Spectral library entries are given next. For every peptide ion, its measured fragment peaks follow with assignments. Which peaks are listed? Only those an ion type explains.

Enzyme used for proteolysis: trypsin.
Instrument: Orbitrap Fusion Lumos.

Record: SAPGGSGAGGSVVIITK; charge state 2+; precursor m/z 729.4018
mz 129.102, relInt 0.476, annotation y1-H2O | mz 130.085, relInt 0.158, annotation y1-NH3 | mz 147.112, relInt 0.303, annotation y1 | mz 155.081, relInt 0.182, annotation int PG | mz 212.102, relInt 0.234, annotation int PGG |
mz 216.097, relInt 0.109, annotation int SGA | mz 228.134, relInt 0.126, annotation a3 | mz 248.160, relInt 0.385, annotation y2 | mz 299.134, relInt 0.166, annotation int PGGS | mz 361.244, relInt 0.237, annotation y3 |
mz 474.329, relInt 0.226, annotation y4 | mz 573.399, relInt 0.132, annotation y5 | mz 641.357, relInt 0.180, annotation y15-H2O 2+ | mz 650.366, relInt 1.000, annotation y15 2+ | mz 873.541, relInt 0.415, annotation y9 |
mz 944.579, relInt 0.157, annotation y10 | mz 1001.595, relInt 0.242, annotation y11 | mz 1145.655, relInt 0.149, annotation y13 | mz 1202.668, relInt 0.356, annotation y14
Confidence in the match: secure

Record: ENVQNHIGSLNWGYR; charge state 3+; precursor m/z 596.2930
mz 159.091, relInt 0.201, annotation W immonium | mz 175.119, relInt 0.251, annotation y1 | mz 226.082, relInt 0.267, annotation b2-H2O | mz 244.093, relInt 0.219, annotation b2 | mz 252.109, relInt 0.188, annotation int NH |
mz 325.151, relInt 0.139, annotation b3-H2O | mz 395.204, relInt 0.435, annotation y3 | mz 581.283, relInt 0.455, annotation y4 | mz 678.302, relInt 0.134, annotation y5-NH3 | mz 695.326, relInt 0.488, annotation y5 |
mz 704.310, relInt 0.125, annotation b6-H2O | mz 713.853, relInt 0.108, annotation y12-H2O 2+ | mz 714.348, relInt 0.212, annotation y12-NH3 2+ | mz 808.409, relInt 0.109, annotation y6 | mz 895.445, relInt 0.157, annotation y7 |
mz 935.440, relInt 0.181, annotation y8-NH3 | mz 952.464, relInt 1.000, annotation y8 | mz 961.450, relInt 0.114, annotation b9-H2O | mz 1065.547, relInt 0.350, annotation y9
Confidence in the match: secure